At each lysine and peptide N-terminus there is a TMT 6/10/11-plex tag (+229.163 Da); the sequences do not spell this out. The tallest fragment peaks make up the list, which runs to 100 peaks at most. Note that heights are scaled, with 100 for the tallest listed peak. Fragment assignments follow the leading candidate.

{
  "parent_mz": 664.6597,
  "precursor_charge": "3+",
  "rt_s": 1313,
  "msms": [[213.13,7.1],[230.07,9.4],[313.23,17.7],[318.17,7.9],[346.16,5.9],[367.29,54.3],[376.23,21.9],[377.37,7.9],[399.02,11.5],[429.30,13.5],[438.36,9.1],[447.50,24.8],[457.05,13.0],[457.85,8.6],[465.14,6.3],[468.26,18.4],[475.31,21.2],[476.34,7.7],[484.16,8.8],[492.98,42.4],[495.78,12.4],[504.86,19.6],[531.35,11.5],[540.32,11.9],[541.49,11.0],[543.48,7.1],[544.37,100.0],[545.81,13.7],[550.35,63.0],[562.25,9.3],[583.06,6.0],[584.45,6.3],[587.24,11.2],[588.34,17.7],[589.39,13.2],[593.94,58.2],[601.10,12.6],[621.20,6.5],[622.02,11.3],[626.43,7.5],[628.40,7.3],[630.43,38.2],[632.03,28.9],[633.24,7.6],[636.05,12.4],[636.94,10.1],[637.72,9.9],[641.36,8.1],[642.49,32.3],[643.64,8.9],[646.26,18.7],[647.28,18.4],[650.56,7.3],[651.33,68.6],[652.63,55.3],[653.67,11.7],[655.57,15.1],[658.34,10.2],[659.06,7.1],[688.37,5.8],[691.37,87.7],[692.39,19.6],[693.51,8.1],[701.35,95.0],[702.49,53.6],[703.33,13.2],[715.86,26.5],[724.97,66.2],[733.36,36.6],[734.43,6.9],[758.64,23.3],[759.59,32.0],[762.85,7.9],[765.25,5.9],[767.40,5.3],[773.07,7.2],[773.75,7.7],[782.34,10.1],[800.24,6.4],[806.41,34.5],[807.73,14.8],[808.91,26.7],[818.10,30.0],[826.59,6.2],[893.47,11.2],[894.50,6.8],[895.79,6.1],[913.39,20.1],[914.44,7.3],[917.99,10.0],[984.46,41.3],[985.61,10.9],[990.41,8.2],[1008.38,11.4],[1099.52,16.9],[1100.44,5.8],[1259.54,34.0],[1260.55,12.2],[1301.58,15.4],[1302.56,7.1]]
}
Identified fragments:
m/z 376.23: y1 +K
m/z 544.37: y3 +D(-18.01)A
m/z 691.37: y4 +F
m/z 346.16: y4(2+)
m/z 806.41: y5 +D
m/z 893.47: y6 +S
m/z 1008.38: y7 +D
m/z 504.86: y7(2+)
m/z 540.32: y8(2+) +A
m/z 646.26: y10(2+) +PD
m/z 587.24: b3 +VEE
m/z 701.35: b4 +N
m/z 913.39: b6 +PD
m/z 984.46: b7 +A
m/z 492.98: b7(2+)
m/z 1099.52: b8 +D
m/z 550.35: b8(2+)
m/z 593.94: b9(2+) +S
m/z 1301.58: b10 +D
m/z 651.33: b10(2+)
m/z 724.97: b11(2+) +F
m/z 808.91: b13(2+) +D(-18.01)A
m/z 429.30: y2-18
m/z 990.41: y7-18
m/z 531.35: y8-18(2+)
m/z 642.49: b10-18(2+)
m/z 715.86: b11-18(2+)
m/z 447.50: y6(2+) or y2
m/z 377.37: y1+i
m/z 692.39: y4+i
m/z 702.49: b4+i
m/z 894.50: y6+i
m/z 914.44: b6+i
m/z 985.61: b7+i
m/z 1100.44: b8+i
m/z 1302.56: b10+i
Best match: VEENPDADSDFD(-18.01)AK, probability 80%; alternatively anything else, probability 20%
Neutral mass: 1990.957 Da

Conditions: Organism: Homo sapiens. The sample: material: nuclear lysate; extract: streptavidin enrichment of biotin-tagged chromatin proteins. Enzyme used for proteolysis: trypsin. Instrument = LTQ Orbitrap; fragmentation = CID. Fragments were measured at unit resolution, so match them within 0.5 m/z.